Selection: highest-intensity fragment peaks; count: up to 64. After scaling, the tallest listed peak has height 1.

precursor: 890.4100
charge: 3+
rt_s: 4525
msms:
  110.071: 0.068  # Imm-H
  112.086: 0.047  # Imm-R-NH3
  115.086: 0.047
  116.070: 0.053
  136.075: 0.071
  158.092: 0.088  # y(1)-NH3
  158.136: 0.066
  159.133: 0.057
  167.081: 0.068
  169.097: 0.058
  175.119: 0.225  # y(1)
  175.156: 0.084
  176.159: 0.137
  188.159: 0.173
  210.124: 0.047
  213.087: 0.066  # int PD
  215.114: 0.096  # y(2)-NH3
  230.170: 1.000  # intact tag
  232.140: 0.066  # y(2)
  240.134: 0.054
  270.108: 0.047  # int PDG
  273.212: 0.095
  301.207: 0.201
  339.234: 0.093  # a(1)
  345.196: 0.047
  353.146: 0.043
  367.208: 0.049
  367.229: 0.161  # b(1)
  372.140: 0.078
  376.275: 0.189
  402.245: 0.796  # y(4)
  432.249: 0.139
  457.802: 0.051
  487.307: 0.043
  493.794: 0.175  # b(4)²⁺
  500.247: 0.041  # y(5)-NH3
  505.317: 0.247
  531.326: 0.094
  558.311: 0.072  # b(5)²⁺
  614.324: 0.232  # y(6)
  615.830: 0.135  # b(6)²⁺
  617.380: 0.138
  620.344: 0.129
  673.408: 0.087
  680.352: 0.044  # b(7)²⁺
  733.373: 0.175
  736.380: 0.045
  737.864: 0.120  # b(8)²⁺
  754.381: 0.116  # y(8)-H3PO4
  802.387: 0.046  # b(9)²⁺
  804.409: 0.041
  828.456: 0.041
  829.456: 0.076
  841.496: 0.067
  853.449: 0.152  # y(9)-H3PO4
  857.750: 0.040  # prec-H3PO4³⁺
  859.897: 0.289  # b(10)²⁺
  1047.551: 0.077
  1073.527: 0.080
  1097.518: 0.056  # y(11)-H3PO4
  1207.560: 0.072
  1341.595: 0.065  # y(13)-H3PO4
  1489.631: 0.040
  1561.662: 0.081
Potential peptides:
* (tmt)-HFK(tmt)DEDEDEDVAS(ph)PDGLGR, confident, 99%
Modifications: a TMT 6/10/11-plex tag on the N-terminus, a TMT 6/10/11-plex tag on K3 and phosphorylation on S13 | Mass error: +0.8 ppm | Intensity explained: 57% | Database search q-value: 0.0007 | Organism: Homo sapiens | Observed mass: 2668.208 Da

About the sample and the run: Origin (species): Homo sapiens. Sample details: strain: KKU-213; material: biliary tract cancer cells; extract: whole proteome. Enzyme: trypsin. Instrument: Q Exactive.